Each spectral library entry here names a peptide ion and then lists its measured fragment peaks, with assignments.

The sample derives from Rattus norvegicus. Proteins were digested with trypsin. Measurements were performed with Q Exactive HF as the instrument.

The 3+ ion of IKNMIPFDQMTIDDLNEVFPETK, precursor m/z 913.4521
201.122 3
204.134 3
217.133 10 internal-PF-CO
218.095 3 internal-NM-CO
227.101 6 internal-PE
230.149 4 y2-H2O
242.186 5 b2
244.093 9 internal-DQ
245.128 8 internal-PF
246.090 11 internal-NM
248.160 26 y2
270.181 3
302.481 3
328.148 9 internal-PET
331.178 3
343.163 5 internal-DLN
344.141 4
356.228 4 b3
359.173 20 internal-NMI
360.152 17 internal-PFD
374.174 4
377.179 6
402.179 7
411.271 2
438.232 3
456.244 8 y4-H2O
458.183 2 internal-DDLN
470.244 9 b4-NH3
474.255 100 y4
487.268 24 b4
488.208 19
489.205 4
490.224 3
497.254 2
498.238 7
505.240 2
515.263 19
524.355 3
543.257 4
555.330 3
571.262 4
572.360 9 a5
583.328 7 b5-NH3
587.220 4
600.353 37 b5
602.351 3
603.314 7 y5-H2O
619.253 12 internal-PFDQM
621.323 45 y5
638.365 2
640.435 3
686.295 4
702.289 15
720.285 6
720.415 12
801.360 2
815.372 8
828.520 4
831.426 4 y7-H2O
832.417 2
833.386 7
849.432 10 y7
929.428 2
930.416 4
932.399 2
946.454 4 y8-NH3
948.412 9
959.507 4 b8
960.493 2
963.477 21 y8
965.468 3
966.518 3
974.464 3
975.615 4
1002.046 4
1061.490 3 y18-NH3(2+)
1063.439 12
1069.997 3 y18(2+)
1076.556 9 y9
1087.553 6 b9
1105.524 2
1123.593 3
1138.643 3
1143.539 5
1176.516 3
1191.585 13 y10
1218.599 3 b10
1219.592 3 b10 isotope
1289.595 5 y11-NH3
1290.577 5
1301.630 3 b11-H2O
1306.615 27 y11
1319.649 4 b11
1372.732 3
1402.642 3
1419.673 12
1518.676 2
1520.751 11 y13
1651.785 3 y14
1663.758 3
Estimated confidence: 99%

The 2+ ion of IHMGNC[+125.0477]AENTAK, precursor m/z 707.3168
104.053 2 Imm-M
110.071 37 Imm-H
129.102 13 y1-H2O
130.085 8 y1-NH3
138.067 3
147.113 14 y1
166.061 67
178.133 6
193.108 9
198.085 2 internal-NT-H2O
200.137 2 y2-H2O
207.160 4
216.096 2 internal-NT
218.149 10 y2
223.155 24 a2
234.099 3
234.123 33
241.110 3 internal-HM-CO
251.150 100 b2
269.105 14 internal-HM
319.197 6 y3
327.126 2
354.121 3
364.178 3 b3-H2O
382.139 2
382.190 27 b3
415.223 2 y4-H2O
416.215 2 y4-NH3
433.240 11 y4
491.197 2 b8(2+)
519.050 2
533.197 3
543.190 2
562.281 6 y5
633.330 3
634.915 2
641.766 4 y11-H2O(2+)
642.262 6 y11-NH3(2+)
650.773 48 y11(2+)
690.302 2
698.306 2 prec-H2O(2+)
852.333 2
861.371 6 y7
868.300 4
929.312 2
975.410 5 y8
981.388 4 b8
982.361 4
1014.426 2 y9-H2O
1015.409 4 y9-NH3
1032.441 39 y9
1095.427 3 b9
1128.460 2
1136.446 2
1145.457 3 y10-H2O
1146.444 6 y10-NH3
1154.432 2
1163.479 59 y10
Estimated confidence: 99%

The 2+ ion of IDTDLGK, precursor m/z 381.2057
69.071 4
70.066 5
72.081 2
74.061 1 Imm-T
82.964 1
82.970 1
84.045 1
84.081 5 Imm-K-NH3
86.097 100 Imm-L/I
102.055 2
110.071 1
112.087 1
120.081 13
129.102 10 y1-H2O
130.086 3 y1-NH3
136.075 1
147.112 7 y1
157.133 26
173.128 2
175.119 5
183.112 4
185.128 8
186.122 3 y2-H2O
189.087 1 internal-DT-CO
199.071 1 internal-DT-H2O
201.087 2
201.123 7 a2
204.134 13 y2
217.083 3 internal-DT
229.118 6 b2
245.122 3
249.099 1
262.151 3
267.109 2
311.170 2
314.098 4 internal-DTD-H2O
317.218 12 y3
332.108 8 internal-DTD
375.235 2
432.246 2 y4
446.271 7
502.223 3
533.291 7 y5
557.304 2
575.314 10
630.312 2 y6-H2O
648.318 9 y6
Estimated confidence: 99%